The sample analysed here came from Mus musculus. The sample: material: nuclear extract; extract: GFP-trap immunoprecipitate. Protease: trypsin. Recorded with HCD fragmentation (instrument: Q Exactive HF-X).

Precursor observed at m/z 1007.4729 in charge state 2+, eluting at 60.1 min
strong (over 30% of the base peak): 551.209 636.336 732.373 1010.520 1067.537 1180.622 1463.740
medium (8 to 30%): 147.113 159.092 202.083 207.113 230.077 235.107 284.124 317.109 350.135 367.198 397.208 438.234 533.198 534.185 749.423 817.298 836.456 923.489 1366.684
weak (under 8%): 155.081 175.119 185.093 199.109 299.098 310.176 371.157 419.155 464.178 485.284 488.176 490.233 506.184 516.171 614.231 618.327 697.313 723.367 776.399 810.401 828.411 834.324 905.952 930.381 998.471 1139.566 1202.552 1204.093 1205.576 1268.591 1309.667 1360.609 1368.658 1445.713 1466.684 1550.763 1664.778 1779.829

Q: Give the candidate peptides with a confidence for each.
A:
1. SFDNSPGELGSSSLPTAGYK: 99%

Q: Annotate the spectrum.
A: 147.113 y_1, 310.176 y_2, 367.198 y_3, 438.234 y_4, 636.336 y_6, 749.423 y_7, 836.456 y_8, 923.489 y_9, 1010.520 y_10, 1067.537 y_11, 1180.622 y_12, 1309.667 y_13, 1366.684 y_14, 1463.740 y_15, 732.373 y_15++, 1550.763 y_16, 1779.829 y_18, 235.107 b_2, 350.135 b_3, 464.178 b_4, 551.209 b_5, 834.324 b_8, 618.327 y_6-H2O, 723.367 y_15-H2O++, 533.198 b_5-H2O, 534.185 b_5-NH3, 817.298 b_8-NH3, 930.381 b_9-NH3, 1360.609 b_14-H2O, 207.113 a_2, 998.471 p-H2O++, 155.081 int PG, 185.093 int SP, 199.109 int PT, 202.083 int NS, 230.077 int DN, 284.124 int PGE, 299.098 int DNS-H2O, 317.109 int DNS, 371.157 int SPGE, 397.208 int PGEL, 490.233 int PTAGY

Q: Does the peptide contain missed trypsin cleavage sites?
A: The peptide contains none.

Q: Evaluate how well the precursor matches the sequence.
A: With a calculated m/z of 1007.4736, the error comes to -0.7 ppm.

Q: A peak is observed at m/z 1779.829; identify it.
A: The ion y_18 gives the peak at m/z 1779.829; it corresponds to the last 18 residues (DNSPGELGSSSLPTAGYK), charge 1+.

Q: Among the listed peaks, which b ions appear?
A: b2, b3, b4, b5 and b8.